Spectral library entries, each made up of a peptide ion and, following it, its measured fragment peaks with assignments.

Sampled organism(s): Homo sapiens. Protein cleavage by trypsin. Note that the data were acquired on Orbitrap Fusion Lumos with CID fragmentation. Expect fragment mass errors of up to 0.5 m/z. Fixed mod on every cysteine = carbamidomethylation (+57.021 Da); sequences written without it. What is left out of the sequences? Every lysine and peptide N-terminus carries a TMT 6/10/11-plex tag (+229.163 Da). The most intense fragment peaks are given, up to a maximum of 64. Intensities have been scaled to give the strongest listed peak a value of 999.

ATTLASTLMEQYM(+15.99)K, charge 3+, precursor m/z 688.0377
(343.83 : 175) (y3^2+) / (376.28 : 553) (y1) / (399.00 : 130) / (415.82 : 596) / (420.46 : 176) / (429.52 : 239) / (446.22 : 368) / (473.34 : 147) / (485.81 : 560) (b8-H2O^2+) / (486.45 : 366) /
(489.49 : 215) / (495.03 : 377) (b8^2+) / (504.41 : 150) / (505.37 : 189) (y2-H2O) / (523.30 : 610) (y2) / (524.31 : 272) (y2 isotope) / (543.83 : 200) / (559.30 : 352) / (560.51 : 453) (b9^2+) / (612.95 : 146) /
(616.46 : 263) (b4) / (617.43 : 389) / (620.98 : 136) / (622.43 : 441) / (623.42 : 257) / (624.63 : 150) / (625.39 : 311) / (634.42 : 287) / (642.09 : 128) / (644.44 : 136) /
(652.37 : 181) / (660.32 : 626) / (662.10 : 125) / (665.57 : 136) / (666.35 : 136) / (667.17 : 219) / (668.23 : 126) / (670.47 : 674) / (671.47 : 216) / (672.60 : 126) /
(673.62 : 156) / (675.95 : 381) / (677.01 : 387) / (679.48 : 245) / (680.30 : 189) / (762.78 : 166) / (770.36 : 205) (b12^2+) / (770.99 : 999) / (814.45 : 203) (y4) / (815.48 : 181) /
(830.44 : 612) / (844.23 : 343) (b13^2+) / (844.84 : 185) / (857.20 : 263) / (866.11 : 123) / (875.42 : 130) (b7) / (909.65 : 227) / (943.58 : 215) (y5) / (944.60 : 170) / (988.65 : 172) (b8) /
(989.55 : 179) / (1086.48 : 213) / (1233.56 : 350) / (1234.59 : 143)
Probability correct: 99%